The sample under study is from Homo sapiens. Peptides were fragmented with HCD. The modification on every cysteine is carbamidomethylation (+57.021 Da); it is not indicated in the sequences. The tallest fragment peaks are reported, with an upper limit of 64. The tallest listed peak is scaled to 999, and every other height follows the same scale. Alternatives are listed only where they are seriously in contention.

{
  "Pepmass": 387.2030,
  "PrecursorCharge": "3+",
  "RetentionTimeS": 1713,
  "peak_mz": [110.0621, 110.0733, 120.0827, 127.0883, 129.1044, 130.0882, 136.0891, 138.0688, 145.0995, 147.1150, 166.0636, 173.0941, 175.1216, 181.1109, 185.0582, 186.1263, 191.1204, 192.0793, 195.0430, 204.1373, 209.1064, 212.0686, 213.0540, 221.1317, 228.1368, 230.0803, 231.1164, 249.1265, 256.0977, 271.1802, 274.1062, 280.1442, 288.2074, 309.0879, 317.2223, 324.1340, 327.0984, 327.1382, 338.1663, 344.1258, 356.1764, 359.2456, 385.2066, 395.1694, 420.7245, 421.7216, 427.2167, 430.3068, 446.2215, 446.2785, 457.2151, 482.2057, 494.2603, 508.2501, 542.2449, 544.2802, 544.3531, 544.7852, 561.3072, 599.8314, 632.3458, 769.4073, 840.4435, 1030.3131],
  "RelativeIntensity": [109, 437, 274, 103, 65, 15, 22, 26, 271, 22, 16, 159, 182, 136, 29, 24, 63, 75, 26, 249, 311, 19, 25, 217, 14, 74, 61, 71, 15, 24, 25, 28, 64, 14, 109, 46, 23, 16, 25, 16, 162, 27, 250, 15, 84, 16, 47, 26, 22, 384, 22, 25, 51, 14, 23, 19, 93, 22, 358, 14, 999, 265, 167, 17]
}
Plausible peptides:
1. ATFAHADSALR: confident
Matched intensity: 78% | Protein's organism: Homo sapiens | Precursor neutral mass: 1158.587 Da
Marked peaks:
110.0733: H immonium
120.0827: F immonium
145.0995: a2
173.0941: b2
175.1216: y1
181.1109: int(AH-CO)
209.1064: int(AH)
221.1317: int(TF-CO)
231.1164: int(TF-H2O)
249.1265: int(TF)
256.0977: int(ADS-H2O)
271.1802: y2-NH3
274.1062: int(ADS)
280.1442: int(AHA)
288.2074: y2
324.1340: int(HAD)
356.1764: int(FAH)
359.2456: y3
385.2066: y7++
420.7245: y8++
427.2167: int(FAHA)
446.2785: y4
494.2603: y9++
544.2802: y5-NH3
544.7852: y10++
561.3072: y5
632.3458: y6
769.4073: y7
840.4435: y8